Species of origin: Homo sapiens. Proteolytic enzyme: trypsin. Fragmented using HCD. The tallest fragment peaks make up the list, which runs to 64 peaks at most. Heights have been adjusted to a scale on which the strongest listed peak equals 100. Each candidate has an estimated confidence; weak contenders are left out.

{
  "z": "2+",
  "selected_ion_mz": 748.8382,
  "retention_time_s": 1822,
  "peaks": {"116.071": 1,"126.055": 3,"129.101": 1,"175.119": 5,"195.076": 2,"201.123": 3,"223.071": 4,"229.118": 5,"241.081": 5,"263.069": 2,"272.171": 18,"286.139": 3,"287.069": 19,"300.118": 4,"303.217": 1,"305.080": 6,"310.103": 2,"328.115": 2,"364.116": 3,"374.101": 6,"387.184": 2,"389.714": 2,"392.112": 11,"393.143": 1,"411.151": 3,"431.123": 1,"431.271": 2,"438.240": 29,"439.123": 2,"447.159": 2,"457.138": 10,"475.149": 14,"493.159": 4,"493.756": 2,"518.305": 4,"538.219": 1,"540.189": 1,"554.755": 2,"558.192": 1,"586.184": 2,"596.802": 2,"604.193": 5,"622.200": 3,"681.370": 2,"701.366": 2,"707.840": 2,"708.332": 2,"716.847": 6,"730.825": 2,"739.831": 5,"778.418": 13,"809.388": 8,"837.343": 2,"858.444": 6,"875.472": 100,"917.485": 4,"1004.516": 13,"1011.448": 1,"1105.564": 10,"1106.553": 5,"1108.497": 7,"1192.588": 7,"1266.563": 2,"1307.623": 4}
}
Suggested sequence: [+42.0106]-M[+15.9949]DSTEPPYSQKR
Certainty: firm, 99%
Modified residues: acetylation on the N-terminus and oxidation on M1; Chemical formula: C62H97N17O24S; Intensity explained: 71%; Bond coverage: 11 of 11; Measured neutral mass: 1495.662 Da; Stretches of unproven order: none
Explained peaks:
| m/z | ion |
|---|---|
| 175.119 | y1+ |
| 303.217 | y2+ |
| 431.271 | y3+ |
| 518.305 | y4+ |
| 681.370 | y5+ |
| 778.418 | y6+ |
| 389.714 | y6++ |
| 875.472 | y7+ |
| 438.240 | y7++ |
| 1004.516 | y8+ |
| 1105.564 | y9+ |
| 1192.588 | y10+ |
| 596.802 | y10++ |
| 1307.623 | y11+ |
| 305.080 | b2+ |
| 392.112 | b3+ |
| 493.159 | b4+ |
| 622.200 | b5+ |
| 858.444 | y7-NH3+ |
| 493.756 | y8-H2O++ |
| 241.081 | b2-CH4SO+ |
| 287.069 | b2-H2O+ |
| 328.115 | b3-CH4SO+ |
| 374.101 | b3-H2O+ |
| 475.149 | b4-H2O+ |
| 604.193 | b5-H2O+ |
| 364.116 | a3+ |
| 739.831 | parent-H2O++ |
| 701.366 | internal PPYSQK |